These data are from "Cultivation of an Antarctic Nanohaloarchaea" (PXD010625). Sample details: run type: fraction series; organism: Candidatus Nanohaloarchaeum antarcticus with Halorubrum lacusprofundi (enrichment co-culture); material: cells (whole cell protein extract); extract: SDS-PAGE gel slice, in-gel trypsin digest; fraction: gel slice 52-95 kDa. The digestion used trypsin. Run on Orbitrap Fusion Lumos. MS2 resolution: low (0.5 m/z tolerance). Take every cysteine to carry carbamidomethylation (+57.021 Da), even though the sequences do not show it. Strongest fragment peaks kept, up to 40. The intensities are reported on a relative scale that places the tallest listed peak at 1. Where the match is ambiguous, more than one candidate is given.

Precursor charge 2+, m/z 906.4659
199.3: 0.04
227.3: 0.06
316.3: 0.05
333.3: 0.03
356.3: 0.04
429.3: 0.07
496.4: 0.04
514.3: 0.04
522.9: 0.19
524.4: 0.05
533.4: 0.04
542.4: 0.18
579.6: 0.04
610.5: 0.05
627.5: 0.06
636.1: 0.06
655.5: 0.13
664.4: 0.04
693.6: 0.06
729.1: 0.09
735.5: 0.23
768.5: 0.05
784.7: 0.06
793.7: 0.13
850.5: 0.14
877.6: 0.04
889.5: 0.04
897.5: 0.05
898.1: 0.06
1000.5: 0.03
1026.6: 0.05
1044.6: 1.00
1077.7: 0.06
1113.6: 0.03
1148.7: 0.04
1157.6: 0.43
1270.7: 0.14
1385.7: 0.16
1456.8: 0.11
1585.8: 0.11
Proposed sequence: LLEADLLHGDAMTVTGR [firm]
Molecular formula: C77H130N22O26S; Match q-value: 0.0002; Measured neutral mass: 1810.917 Da
Peak annotations: {"333.3": "y3", "533.4": "y5", "664.4": "y6", "735.5": "y7", "850.5": "y8", "1044.6": "y10", "522.9": "y10^2+", "1157.6": "y11", "579.6": "y11^2+", "1270.7": "y12", "636.1": "y12^2+", "1385.7": "y13", "693.6": "y13^2+", "1456.8": "y14", "729.1": "y14^2+", "1585.8": "y15", "793.7": "y15^2+", "227.3": "b2", "356.3": "b3", "542.4": "b5", "655.5": "b6", "768.5": "b7", "1077.7": "b10", "1148.7": "b11", "316.3": "y3-17", "889.5": "y9-18", "1026.6": "y10-18", "524.4": "b5-18", "199.3": "a2", "514.3": "a5", "627.5": "a6", "877.6": "a8", "897.5": "parent-18^2+"}